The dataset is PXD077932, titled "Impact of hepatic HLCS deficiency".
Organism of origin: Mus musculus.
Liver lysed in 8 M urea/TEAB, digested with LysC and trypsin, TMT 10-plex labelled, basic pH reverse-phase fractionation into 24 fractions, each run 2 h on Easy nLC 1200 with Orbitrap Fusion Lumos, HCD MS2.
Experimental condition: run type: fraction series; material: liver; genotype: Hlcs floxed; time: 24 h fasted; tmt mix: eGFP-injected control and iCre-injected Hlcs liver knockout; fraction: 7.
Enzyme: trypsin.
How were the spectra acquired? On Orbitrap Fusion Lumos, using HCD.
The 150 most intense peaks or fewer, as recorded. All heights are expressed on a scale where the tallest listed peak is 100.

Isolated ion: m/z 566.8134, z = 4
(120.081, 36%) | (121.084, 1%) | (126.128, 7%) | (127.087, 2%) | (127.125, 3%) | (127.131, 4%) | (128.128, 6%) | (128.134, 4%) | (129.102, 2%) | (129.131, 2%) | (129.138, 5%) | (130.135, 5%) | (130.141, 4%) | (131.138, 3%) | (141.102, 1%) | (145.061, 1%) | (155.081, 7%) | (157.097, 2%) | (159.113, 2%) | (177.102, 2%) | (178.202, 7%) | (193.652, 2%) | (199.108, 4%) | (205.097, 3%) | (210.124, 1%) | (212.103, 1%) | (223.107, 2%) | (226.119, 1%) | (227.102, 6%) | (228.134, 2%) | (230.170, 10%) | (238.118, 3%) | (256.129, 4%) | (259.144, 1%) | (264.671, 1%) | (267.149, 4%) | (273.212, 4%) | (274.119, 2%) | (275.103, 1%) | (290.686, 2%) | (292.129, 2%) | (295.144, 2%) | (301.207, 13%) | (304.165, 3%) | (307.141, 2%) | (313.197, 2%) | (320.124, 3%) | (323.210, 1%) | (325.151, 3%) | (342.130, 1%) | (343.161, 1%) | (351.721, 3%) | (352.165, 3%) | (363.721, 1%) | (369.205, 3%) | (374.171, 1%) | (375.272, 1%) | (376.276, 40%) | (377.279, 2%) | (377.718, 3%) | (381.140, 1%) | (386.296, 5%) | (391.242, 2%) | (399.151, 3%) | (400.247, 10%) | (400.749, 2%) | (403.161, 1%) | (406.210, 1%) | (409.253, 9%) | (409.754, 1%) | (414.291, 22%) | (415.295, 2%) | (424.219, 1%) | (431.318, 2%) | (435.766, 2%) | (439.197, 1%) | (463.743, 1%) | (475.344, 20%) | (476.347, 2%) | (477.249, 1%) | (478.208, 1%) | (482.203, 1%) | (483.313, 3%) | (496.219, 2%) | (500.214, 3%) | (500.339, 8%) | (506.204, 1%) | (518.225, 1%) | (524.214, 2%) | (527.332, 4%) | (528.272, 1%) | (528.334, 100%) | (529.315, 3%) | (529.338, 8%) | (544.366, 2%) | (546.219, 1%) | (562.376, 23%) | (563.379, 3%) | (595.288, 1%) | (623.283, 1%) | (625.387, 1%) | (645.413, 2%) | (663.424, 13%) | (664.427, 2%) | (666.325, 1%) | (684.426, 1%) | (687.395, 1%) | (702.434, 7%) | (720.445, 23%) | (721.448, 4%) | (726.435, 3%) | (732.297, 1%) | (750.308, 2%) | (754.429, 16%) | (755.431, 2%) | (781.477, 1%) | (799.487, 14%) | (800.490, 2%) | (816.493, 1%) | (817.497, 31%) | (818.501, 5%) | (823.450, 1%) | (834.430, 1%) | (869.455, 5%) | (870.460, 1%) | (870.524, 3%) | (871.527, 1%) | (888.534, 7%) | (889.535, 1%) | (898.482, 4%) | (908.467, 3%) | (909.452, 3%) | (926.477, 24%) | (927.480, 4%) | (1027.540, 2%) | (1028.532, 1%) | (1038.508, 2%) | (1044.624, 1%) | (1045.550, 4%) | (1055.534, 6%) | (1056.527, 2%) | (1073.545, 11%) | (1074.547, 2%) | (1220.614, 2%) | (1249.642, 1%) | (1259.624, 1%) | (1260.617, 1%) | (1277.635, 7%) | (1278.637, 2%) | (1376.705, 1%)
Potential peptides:
  [TMT6plex]-AINPEN[Deamidated]GFFGVAPGTSVK[TMT6plex] (0.99)
Modifications: a TMT 6/10/11-plex tag on the N-terminus, deamidation on N6 and a TMT 6/10/11-plex tag on K18
Calculated monoisotopic mass: 2263.2254 Da
Share of listed intensity explained: 87%
Precursor neutral mass: 2263.224 Da
Ion assignments:
120.08,immonium F
121.08,immonium F iso1
126.13,tag reporter
127.09,internal PG-CO
127.13,tag reporter
127.13,tag reporter
128.13,tag reporter
128.13,tag reporter
129.10,internal GV-CO
129.13,tag reporter
129.14,tag reporter
130.14,tag reporter
130.14,tag reporter
131.14,tag reporter
155.08,internal PG
157.10,internal GV
177.10,internal GF-CO
199.11,internal PE-CO
205.10,internal GF
212.10,internal NP
226.12,internal APG
227.10,internal PE
228.13,internal IN
230.17,tag ion
238.12,internal PGT-H2O
256.13,internal PGT
267.15,internal FF-CO
273.21,a1+
295.14,internal FF
301.21,b1+
304.17,internal FGV
320.12,internal N[Deamidated]GF
323.21,y4-H2O++
342.13,internal PEN[Deamidated]
343.16,internal PGTS
351.72,y5-H2O++
352.17,internal GFF
376.28,y1+
377.28,y1+ iso1
386.30,a2+
399.15,internal PEN[Deamidated]G
400.25,y6-H2O++
400.75,y6-H2O++ iso1
409.25,y6++
409.75,y6++ iso1
414.29,b2+
415.30,b2+ iso1
435.77,y7-H2O++
475.34,y2+
476.35,y2+ iso1
500.34,a3+
528.33,b3+
529.34,b3+ iso1
544.37,y3-H2O+
546.22,internal PEN[Deamidated]GF
562.38,y3+
563.38,y3+ iso1
625.39,b4+
645.41,y4-H2O+
663.42,y4+
664.43,y4+ iso1
702.43,y5-H2O+
720.45,y5+
721.45,y5+ iso1
726.44,a5+
754.43,b5+
755.43,b5+ iso1
799.49,y6-H2O+
800.49,y6-H2O+ iso1
817.50,y6+
818.50,y6+ iso1
869.46,b6+
870.46,b6+ iso1
870.52,y7-H2O+
871.53,y7-H2O+ iso1
888.53,y7+
889.54,y7+ iso1
898.48,a7+
908.47,b7-H2O+
909.45,b7-NH3+
926.48,b7+
927.48,b7+ iso1
1044.62,y9+
1045.55,a8+
1055.53,b8-H2O+
1073.55,b8+
1074.55,b8+ iso1
1220.61,b9+
1249.64,a10+
1259.62,b10-H2O+
1260.62,b10-H2O+ iso1
1277.64,b10+
1278.64,b10+ iso1
1376.71,b11+